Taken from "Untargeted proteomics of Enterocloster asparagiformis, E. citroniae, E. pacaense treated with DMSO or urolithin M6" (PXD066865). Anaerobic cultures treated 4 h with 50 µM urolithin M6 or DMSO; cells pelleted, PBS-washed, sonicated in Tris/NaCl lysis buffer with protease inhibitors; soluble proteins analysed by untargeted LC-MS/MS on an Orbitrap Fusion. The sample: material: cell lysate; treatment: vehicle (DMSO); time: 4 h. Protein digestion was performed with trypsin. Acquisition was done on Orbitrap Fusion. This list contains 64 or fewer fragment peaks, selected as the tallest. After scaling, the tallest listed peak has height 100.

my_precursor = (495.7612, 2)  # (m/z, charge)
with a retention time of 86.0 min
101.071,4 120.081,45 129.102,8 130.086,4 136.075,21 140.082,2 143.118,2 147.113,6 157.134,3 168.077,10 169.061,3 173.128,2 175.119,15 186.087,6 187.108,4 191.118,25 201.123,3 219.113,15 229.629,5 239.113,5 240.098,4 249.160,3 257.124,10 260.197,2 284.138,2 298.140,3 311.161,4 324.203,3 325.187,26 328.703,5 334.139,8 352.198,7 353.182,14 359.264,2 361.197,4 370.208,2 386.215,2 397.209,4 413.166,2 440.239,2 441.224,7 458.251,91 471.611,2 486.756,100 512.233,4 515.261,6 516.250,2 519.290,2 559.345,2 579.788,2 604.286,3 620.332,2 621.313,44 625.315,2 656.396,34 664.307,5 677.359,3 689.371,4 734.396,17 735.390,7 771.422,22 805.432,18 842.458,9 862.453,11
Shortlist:
1. QGALYPWR	99%
Modified residues: none; Calculated monoisotopic mass: 989.5083 Da; Mass error: -0.5 ppm; Backbone bonds with an ion: 7 of 7; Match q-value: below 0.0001; Protein's organism: [Clostridium] asparagiforme; Neutral mass: 989.508 Da; Order not shown by the fragments: none
Assigned peaks: y1 175.119 | y2 361.197 | y3 458.251 | y4 621.313 | y4(2+) 311.161 | y5 734.396 | y6 805.432 | y7 862.453 | b2 186.087 | b3 257.124 | b4 370.208 | y3-H2O 440.239 | y3-NH3 441.224 | y4-NH3 604.286 | b2-H2O 168.077 | b2-NH3 169.061 | b3-H2O 239.113 | b3-NH3 240.098 | b4-H2O 352.198 | b4-NH3 353.182 | b5-H2O 515.261 | a1 101.071 | prec-H2O(2+) 486.756 | internal PW 284.138 | immonium Y 136.075